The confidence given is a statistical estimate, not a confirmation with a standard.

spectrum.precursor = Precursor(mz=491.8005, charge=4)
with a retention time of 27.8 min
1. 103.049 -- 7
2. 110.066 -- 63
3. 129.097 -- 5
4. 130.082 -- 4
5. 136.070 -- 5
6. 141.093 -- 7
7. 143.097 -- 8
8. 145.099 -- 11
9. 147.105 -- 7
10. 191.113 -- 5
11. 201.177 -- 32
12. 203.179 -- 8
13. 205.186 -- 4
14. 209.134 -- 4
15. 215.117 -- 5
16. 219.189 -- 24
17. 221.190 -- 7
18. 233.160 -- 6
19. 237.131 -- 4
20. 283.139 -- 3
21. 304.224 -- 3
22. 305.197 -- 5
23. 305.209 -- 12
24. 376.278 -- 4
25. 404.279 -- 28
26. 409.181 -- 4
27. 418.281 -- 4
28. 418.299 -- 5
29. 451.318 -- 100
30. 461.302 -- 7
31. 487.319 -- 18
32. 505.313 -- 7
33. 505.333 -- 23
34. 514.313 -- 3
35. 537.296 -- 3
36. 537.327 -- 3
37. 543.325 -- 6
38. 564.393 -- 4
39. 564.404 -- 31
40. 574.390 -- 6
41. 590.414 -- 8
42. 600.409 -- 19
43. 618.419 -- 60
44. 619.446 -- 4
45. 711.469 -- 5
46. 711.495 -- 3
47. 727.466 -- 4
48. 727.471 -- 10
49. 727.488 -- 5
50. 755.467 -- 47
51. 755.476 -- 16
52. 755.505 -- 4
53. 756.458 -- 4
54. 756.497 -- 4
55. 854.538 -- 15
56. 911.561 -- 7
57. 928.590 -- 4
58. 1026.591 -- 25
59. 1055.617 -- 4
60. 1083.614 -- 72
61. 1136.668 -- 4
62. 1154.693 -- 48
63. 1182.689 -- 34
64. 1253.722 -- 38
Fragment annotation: 451.318 y1 | 564.404 y2 | 711.469 y3 | 404.279 b1 | 505.333 b2 | 618.419 b3 | 755.476 b4 | 854.538 b5 | 911.561 b6 | 1026.591 b7 | 1083.614 b8 | 1182.689 b9 | 1253.722 b10 | 487.319 b2-H2O | 600.409 b3-H2O | 590.414 a3 | 1055.617 a8 | 1154.693 a9 | 409.181 int. HVGD
Likeliest peptide: (+304.21)-VTLHVGDGVAFLK(+304.21) (0.99)
Modifications: an iTRAQ 8-plex tag on the N-terminus and an iTRAQ 8-plex tag on K13; Molecular formula: C77[13C]14H150N22[15N]2O23; Calculated monoisotopic mass: 1963.1716 Da; Intensity explained: 59%; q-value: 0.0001; Measured neutral mass: 1963.173 Da; Order not shown by the fragments: none

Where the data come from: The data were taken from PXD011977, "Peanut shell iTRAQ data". Taxonomy: Arachis hypogaea. The sample: run type: fraction series; material: shell; extract: high-pH reversed-phase peptide fraction; itraq channels: mixed treatment conditions. The protease used was trypsin. Acquisition instrument: TripleTOF 5600.